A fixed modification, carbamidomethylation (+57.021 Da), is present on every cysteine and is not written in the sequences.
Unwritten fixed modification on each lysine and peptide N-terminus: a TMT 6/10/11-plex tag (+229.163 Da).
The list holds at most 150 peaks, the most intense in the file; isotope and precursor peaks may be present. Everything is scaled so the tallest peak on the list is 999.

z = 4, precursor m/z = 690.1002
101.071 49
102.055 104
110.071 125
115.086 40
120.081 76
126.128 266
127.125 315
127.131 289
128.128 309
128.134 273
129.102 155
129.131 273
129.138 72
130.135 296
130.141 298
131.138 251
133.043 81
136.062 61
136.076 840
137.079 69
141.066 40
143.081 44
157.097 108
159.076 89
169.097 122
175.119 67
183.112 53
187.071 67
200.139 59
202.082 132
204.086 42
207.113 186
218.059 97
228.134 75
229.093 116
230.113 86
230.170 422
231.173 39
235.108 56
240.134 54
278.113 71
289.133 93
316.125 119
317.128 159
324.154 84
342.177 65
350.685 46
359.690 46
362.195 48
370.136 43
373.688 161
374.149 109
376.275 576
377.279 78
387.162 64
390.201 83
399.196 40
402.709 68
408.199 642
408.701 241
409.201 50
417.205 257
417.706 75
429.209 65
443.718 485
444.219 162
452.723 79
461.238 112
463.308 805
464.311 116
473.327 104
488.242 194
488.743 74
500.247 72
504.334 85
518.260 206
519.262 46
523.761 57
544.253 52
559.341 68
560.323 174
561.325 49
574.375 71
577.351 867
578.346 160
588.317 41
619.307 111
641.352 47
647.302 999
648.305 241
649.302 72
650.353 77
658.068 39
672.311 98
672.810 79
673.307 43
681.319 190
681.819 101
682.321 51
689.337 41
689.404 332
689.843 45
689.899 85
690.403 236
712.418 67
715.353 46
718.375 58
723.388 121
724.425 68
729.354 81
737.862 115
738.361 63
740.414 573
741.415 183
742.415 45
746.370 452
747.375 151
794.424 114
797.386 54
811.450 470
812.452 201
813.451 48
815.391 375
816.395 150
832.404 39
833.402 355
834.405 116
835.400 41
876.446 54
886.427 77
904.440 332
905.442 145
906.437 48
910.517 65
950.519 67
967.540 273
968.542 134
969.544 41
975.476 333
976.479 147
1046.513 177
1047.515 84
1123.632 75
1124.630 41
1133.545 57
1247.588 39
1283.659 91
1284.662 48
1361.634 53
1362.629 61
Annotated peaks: y1 +K at 376.275; y2 +S at 463.308; y3 +N at 577.351; y4 +Y at 740.414; y5 +A at 811.450; y6 +V at 910.517; y7 +G at 967.540; y9 +GV at 1123.632; y10 +C at 1283.659; b1 +C at 390.201; b2 +A at 461.238; b3 +G at 518.260; b4 +E at 647.302; b5 +V at 746.370; b6 +S at 833.402; b7 +A at 904.440; b8 +A at 975.476; b9 +A at 1046.513; b10 +S at 1133.545; b11 +N at 1247.588; b12 +N at 1361.634; y3-H2O at 559.341; y3-NH3 at 560.323; y4-NH3 at 723.388; y4-NH3 2+ at 362.195; y5-NH3 at 794.424; y7-NH3 at 950.519; b3-H2O at 500.247; b6-H2O at 815.391; b7-H2O at 886.427; a4 at 619.307; a5 at 718.375; a7 at 876.446; internal AA-CO at 115.086; internal GV-CO at 129.102; internal SA-H2O at 141.066; internal AA at 143.081; internal GV at 157.097; internal SA at 159.076; internal GE at 187.071; internal NI-CO at 200.139; internal SN at 202.082; internal AY-CO at 207.113; internal CG at 218.059; internal NI at 228.134; internal NN at 229.093; internal SAA at 230.113; internal AY at 235.108; internal YN at 278.113; internal SNN at 316.125; internal CGV at 317.128; internal NNI at 342.177; internal CGVG at 374.149; internal ASNN at 387.162; internal SNNI at 429.209; imm E at 102.055; imm C(cam) at 133.043; imm Y at 136.076; cleaved tag at 230.170; reporter ion at 126.128; reporter ion at 127.125; reporter ion at 127.131; reporter ion at 128.128; reporter ion at 128.134; reporter ion at 129.131; reporter ion at 129.138; reporter ion at 130.135; reporter ion at 130.141; reporter ion at 131.138; imm Y 13C at 137.079; cleaved tag 13C at 231.173; y1 13C at 377.279; y2 13C at 464.311; b3 13C at 519.262; y3-NH3 13C at 561.325; b4 13C at 648.305; b4 13C2 at 649.302; y4 13C at 741.415; y4 13C2 at 742.415; b5 13C at 747.375; y5 13C at 812.452; y5 13C2 at 813.451; b6-H2O 13C at 816.395; b6 13C at 834.405; b7 13C at 905.442; y7 13C at 968.542; y7 13C2 at 969.544; b8 13C at 976.479; b9 13C at 1047.515; y9 13C at 1124.630; y10 13C at 1284.662; b12 13C at 1362.629
Candidates:
1. CAGEVSAAASNNICGVGVAYNSK (prob. 99%)
Theoretical neutral mass: 2756.3627 Da | Error: +3.2 ppm | Backbone bonds with an ion: 21 of 22 | Neutral mass: 2756.372 Da | Order not fixed by the main ion series: G15-V16

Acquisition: Organism: Rattus norvegicus. Conditions of this sample: strain: INS-1E; material: cell lysate; medium: Krebs-Ringer bicarbonate HEPES buffer; extract: TiO2 phosphopeptide-enriched; multiplexed conditions: high glucose 16.7 mM and low glucose 2.5 mM at 5, 30 and 60 min. Protease: trypsin. Mass spectrometer used: LTQ Orbitrap Elite.